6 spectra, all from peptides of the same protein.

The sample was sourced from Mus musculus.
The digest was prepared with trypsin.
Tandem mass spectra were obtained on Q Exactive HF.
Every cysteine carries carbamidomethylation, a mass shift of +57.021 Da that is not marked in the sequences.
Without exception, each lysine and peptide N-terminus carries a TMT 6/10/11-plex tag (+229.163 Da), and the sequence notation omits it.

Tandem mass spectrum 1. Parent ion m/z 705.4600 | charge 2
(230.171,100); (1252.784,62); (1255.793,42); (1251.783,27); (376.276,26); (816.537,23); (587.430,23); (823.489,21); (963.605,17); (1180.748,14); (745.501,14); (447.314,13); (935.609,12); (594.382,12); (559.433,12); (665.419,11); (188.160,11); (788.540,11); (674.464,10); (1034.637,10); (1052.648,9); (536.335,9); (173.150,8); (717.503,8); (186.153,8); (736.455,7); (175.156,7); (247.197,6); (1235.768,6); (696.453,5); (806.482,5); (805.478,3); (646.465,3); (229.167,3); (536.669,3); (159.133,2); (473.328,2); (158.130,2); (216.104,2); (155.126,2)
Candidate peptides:
1. KSAAFAK	99%
Ions assigned:
230.171,cleaved tag
376.276,y1
447.314,y2
559.433,a1
587.430,b1
594.382,y3
646.465,a2
665.419,y4
674.464,b2
696.453,prec-H2O++
717.503,a3
736.455,y5
745.501,b3
788.540,a4
805.478,y6-H2O
816.537,b4
823.489,y6
935.609,a5
963.605,b5
1034.637,b6

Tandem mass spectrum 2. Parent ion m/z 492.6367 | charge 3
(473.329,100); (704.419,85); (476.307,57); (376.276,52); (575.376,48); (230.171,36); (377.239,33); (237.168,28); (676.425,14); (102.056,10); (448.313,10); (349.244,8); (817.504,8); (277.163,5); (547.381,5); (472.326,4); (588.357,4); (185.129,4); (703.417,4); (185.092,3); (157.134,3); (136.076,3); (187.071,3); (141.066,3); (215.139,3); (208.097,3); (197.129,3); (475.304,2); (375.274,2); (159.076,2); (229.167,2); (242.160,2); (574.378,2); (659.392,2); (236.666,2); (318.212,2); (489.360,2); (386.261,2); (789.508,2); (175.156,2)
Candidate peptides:
1. FVVELADPK	99%
Ions assigned:
102.056,imm E
157.134,internal LA-CO
159.076,internal AD-CO
185.129,internal LA
187.071,internal AD
230.171,cleaved tag
237.168,y2++
349.244,a1
376.276,y1
377.239,b1
448.313,a2
473.329,y2
476.307,b2
547.381,a3
575.376,b3
588.357,y3
659.392,y4
676.425,a4
704.419,b4
789.508,a5
817.504,b5

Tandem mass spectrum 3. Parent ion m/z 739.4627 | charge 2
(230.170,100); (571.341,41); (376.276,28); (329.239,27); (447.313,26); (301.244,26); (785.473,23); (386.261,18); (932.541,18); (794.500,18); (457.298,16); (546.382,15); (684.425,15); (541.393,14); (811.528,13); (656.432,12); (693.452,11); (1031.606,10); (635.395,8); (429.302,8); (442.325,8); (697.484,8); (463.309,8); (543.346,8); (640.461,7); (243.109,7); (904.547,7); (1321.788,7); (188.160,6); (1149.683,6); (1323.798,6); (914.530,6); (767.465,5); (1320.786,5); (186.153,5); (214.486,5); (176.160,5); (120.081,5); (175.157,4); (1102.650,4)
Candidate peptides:
1. VGANITFVAK	99%
Ions assigned:
120.081,imm F
230.170,cleaved tag
243.109,internal GAN
301.244,a1
329.239,b1
376.276,y1
386.261,b2
429.302,a3
447.313,y2
457.298,b3
543.346,a4
546.382,y3
571.341,b4
656.432,a5
684.425,b5
693.452,y4
767.465,b6-H2O
785.473,b6
794.500,y5
904.547,a7
914.530,b7-H2O
932.541,b7
1031.606,b8
1102.650,b9
1149.683,y9
Likely interfering peptide: VIVVGNPANTNCLTASK (3+, m/z 739.42): b2 442.325, y2 463.309, b3 541.393, y4 635.395, b4 640.461, b5 697.484, b6 811.528

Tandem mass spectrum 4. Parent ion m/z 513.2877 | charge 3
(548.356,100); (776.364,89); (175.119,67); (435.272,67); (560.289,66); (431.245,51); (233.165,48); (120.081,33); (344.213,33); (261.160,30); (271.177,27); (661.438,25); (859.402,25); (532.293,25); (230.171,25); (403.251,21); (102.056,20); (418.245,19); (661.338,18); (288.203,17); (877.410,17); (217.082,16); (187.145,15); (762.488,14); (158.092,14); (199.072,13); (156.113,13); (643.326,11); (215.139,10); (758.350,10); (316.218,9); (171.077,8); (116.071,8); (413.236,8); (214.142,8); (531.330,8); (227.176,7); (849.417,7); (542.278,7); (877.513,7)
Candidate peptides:
1. NSETDTIIFIR	99%
Ions assigned:
102.056,imm E
120.081,imm F
158.092,y1-NH3
175.119,y1
187.145,internal TI-CO
199.072,internal SE-H2O
215.139,internal TI
217.082,internal SE
227.176,internal II
230.171,cleaved tag
233.165,internal IF-CO
261.160,internal IF
271.177,y2-NH3
288.203,y2
316.218,a1
344.213,b1
403.251,a2
413.236,b2-H2O
418.245,y3-NH3
431.245,b2
435.272,y3
531.330,y4-NH3
532.293,a3
542.278,b3-H2O
548.356,y4
560.289,b3
643.326,b4-H2O
661.338,b4
661.438,y5
758.350,b5-H2O
762.488,y6
776.364,b5
849.417,a6
859.402,b6-H2O
877.410,b6
877.513,y7

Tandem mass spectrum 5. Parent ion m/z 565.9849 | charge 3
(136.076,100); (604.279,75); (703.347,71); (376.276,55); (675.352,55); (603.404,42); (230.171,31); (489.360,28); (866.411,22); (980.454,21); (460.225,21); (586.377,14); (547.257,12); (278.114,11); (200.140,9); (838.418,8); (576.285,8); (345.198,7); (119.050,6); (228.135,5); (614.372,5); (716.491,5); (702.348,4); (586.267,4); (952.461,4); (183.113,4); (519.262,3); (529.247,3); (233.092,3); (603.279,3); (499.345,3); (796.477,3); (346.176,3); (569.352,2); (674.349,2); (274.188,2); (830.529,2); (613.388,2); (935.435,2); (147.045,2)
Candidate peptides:
1. DDSGVYNINLK	99%
Ions assigned:
136.076,imm Y
200.140,internal NI-CO
228.135,internal NI
230.171,cleaved tag
278.114,internal YN
345.198,b1
376.276,y1
460.225,b2
489.360,y2
519.262,a3
529.247,b3-H2O
547.257,b3
576.285,a4
586.267,b4-H2O
586.377,y3-NH3
603.404,y3
604.279,b4
675.352,a5
703.347,b5
716.491,y4
830.529,y5
838.418,a6
866.411,b6
952.461,a7
980.454,b7

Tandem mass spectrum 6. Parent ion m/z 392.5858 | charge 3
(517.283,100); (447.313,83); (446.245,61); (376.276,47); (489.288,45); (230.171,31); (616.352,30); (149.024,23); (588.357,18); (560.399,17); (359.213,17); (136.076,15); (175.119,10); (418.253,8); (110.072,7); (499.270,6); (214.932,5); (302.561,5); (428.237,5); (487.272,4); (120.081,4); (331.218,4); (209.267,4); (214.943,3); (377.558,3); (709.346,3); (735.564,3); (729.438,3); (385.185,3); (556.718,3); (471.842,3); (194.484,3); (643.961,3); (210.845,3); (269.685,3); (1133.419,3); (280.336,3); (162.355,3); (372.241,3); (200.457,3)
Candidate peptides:
1. ESAVIAK	99%
Ions assigned:
230.171,cleaved tag
331.218,a1
359.213,b1
376.276,y1
418.253,a2
428.237,b2-H2O
446.245,b2
447.313,y2
489.288,a3
499.270,b3-H2O
517.283,b3
560.399,y3
588.357,a4
616.352,b4
729.438,b5

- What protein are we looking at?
  Myosin-binding protein C, slow-type (Mybpc1, A0A571BEN1).

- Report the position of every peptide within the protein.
  VGANITFVAK (58-67), KSAAFAK (237-243), FVVELADPK (259-267), DDSGVYNINLK (579-589), NSETDTIIFIR (858-868), ESAVIAK (991-997).

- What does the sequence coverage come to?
  5% of the protein: 55 of 1139 residues.